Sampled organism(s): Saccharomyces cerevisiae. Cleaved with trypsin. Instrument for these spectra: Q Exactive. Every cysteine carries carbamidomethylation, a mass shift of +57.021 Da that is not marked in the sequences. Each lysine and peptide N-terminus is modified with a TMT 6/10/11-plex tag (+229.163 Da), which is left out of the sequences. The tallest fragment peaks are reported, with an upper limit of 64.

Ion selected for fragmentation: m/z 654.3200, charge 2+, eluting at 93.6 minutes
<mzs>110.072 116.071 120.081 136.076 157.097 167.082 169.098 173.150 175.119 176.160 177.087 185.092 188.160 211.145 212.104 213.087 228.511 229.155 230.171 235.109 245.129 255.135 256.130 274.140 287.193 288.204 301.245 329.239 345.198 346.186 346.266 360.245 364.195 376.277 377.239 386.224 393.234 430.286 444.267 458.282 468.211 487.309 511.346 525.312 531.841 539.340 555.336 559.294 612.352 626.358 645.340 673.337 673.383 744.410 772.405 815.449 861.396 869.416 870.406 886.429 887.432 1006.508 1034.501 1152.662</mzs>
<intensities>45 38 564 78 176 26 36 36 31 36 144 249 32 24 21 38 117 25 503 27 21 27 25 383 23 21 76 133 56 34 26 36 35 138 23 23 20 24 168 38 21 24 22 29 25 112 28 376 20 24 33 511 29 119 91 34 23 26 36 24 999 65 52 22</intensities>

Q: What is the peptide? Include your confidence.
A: VDDNVDFPSA (very high)

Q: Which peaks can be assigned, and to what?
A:
- 120.081: imm F
- 157.097: int PS-28
- 167.082: int PS-18
- 177.087: y2
- 185.092: int PS
- 230.171: cleaved tag
- 245.129: int FP
- 256.130: y3-18
- 274.140: y3
- 301.245: a1
- 329.239: b1
- 444.267: b2
- 559.294: b3
- 645.340: a4
- 673.337: b4
- 744.410: a5
- 772.405: b5
- 869.416: b6-18
- 870.406: b6-17
- 887.432: b6
- 1006.508: a7
- 1034.501: b7

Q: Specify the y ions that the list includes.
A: y2 and y3.

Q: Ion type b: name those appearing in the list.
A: b1, b2, b3, b4, b5, b6 and b7.

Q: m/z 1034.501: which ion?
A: m/z 1034.501 is labelled b7, which refers to the first 7 residues (VDDNVDF), charge 1+.